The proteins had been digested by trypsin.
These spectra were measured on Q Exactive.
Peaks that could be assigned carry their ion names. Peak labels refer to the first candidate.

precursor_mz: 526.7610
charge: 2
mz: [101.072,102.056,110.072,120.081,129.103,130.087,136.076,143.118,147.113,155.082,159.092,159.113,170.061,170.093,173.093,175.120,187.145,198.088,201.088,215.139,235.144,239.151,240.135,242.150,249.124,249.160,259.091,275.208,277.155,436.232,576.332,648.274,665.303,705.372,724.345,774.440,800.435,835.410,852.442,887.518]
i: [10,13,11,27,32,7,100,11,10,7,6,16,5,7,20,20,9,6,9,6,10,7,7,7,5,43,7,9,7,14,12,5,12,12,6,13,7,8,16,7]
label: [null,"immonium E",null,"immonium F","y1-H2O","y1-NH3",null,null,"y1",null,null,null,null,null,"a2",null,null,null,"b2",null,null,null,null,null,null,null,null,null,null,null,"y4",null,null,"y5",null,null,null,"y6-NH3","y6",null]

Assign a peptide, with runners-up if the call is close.
AEFEC(+57.02)LRK
Estimated probability: 99%

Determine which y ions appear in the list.
y1, y4, y5 and y6.